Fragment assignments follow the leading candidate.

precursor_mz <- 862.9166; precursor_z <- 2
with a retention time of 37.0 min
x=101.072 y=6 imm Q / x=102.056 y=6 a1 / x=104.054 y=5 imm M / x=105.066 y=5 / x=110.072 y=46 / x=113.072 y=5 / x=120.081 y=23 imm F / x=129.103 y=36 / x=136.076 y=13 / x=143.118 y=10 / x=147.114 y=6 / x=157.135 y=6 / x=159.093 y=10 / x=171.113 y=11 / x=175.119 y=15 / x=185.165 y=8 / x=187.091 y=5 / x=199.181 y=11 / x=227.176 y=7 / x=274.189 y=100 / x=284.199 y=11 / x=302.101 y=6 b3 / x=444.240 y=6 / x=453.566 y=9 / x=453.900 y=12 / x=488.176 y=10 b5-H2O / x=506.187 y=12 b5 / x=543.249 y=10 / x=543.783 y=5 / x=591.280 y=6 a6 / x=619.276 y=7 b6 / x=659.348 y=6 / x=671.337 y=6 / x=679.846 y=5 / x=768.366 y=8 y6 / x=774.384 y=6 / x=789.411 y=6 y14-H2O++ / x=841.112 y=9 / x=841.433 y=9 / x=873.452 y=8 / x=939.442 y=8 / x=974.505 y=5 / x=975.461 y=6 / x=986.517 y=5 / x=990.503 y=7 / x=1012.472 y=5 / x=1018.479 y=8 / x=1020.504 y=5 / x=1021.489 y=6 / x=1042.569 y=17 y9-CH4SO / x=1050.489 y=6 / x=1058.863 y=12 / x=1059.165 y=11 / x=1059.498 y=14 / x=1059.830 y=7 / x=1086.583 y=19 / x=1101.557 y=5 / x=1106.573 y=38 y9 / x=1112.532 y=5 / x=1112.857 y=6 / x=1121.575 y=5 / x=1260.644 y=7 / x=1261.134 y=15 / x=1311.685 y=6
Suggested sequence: EGDFGIPLQFVNM(ox)KN [0.90]
Modifications: oxidation on M13
Error: -3.1 ppm
Share of listed intensity explained: 21%
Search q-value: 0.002
Source protein: Nucleotide-binding protein DVU_1981 (DVU_1981, Q72AL1)
Position in protein: 149-163
Measured neutral mass: 1723.819 Da
Order not shown by the fragments: E1-D3, F4-G5, P7-Q9, F10-N15
Probably co-isolated: GLTGSQGVIIPQDNVDHLMLKQDIVDAVEQGR/4 at m/z 862.20, with b2 at 171.113, y1 at 175.119, y6 at 659.348, y7 at 774.384, y8 at 873.452, y10 at 1101.557

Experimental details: The study's record names Nitratidesulfovibrio vulgaris str. Hildenborough and Methanococcus maripaludis S2. Conditions of this sample: material: whole cells; medium: CCMA medium, anaerobic, 37 °C; time: stationary phase. Proteolysis: trypsin. Spectra were recorded on Orbitrap Exploris 480 using HCD fragmentation.